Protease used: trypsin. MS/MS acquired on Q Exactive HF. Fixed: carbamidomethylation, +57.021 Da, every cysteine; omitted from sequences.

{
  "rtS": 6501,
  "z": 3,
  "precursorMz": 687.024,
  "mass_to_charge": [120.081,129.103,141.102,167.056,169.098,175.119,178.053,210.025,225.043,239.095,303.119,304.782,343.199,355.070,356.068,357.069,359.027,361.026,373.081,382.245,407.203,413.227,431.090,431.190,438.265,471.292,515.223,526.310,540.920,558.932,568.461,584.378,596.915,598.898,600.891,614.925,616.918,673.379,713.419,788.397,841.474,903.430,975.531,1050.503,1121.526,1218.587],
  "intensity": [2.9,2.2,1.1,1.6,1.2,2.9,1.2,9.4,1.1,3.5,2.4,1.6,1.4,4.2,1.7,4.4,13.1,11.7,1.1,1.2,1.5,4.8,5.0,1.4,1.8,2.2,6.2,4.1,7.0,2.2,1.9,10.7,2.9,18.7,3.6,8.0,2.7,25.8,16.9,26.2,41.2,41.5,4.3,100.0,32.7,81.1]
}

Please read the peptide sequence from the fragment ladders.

At charge 3+, a precursor m/z of 687.024 gives a neutral mass of 2058.050 Da.

y ladder, read from the C-terminal end, beginning with water plus a proton (19.018):
y1 175.119: +156.101 = R
y3 413.227: +238.108 = maybe H + T; order not shown
y4 526.310: +113.083 = L/I
y5 673.379: +147.069 = F
y6 788.397: +115.018 = D
y7 903.430: +115.033 = D
y8 1050.503: +147.073 = F
y9 1121.526: +71.023 = A
y10 1218.587: +97.061 = P
From the last y ion to the intact peptide (MH+): 840.47 = a stretch of undetermined residues

For the b series, read from the N-terminus and start from a proton (1.007):
b(n) 471.292: +470.285 = a stretch of undetermined residues
b(n) 584.378: +113.086 = L/I
b(n) 713.419: +129.041 = E
b(n) 841.474: +128.055 = Q

Sequence with mass gaps: (470.285 Da)LEQPAFDDFL(238.108 Da)R. Read L as L or I.

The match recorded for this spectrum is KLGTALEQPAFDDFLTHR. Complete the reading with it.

470.285: KLGTA, 470.285 by calculation
238.108: TH, 238.107 by calculation
Total: 2058.053 Da calculated, 2058.050 Da from the precursor.

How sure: 99%
Fragment ions: F immonium = 120.08, b3-18^2 = 141.10, internal-PA = 169.10, y1 = 175.12, internal-LGTA = 343.20, b4-18 = 382.25, y3 = 413.23, internal-PAFD = 431.19, b5 = 471.29, y4 = 526.31, b6 = 584.38, y5 = 673.38, b7 = 713.42, y6 = 788.40, b8 = 841.47, y7 = 903.43, y8 = 1050.50, y9 = 1121.53, y10 = 1218.59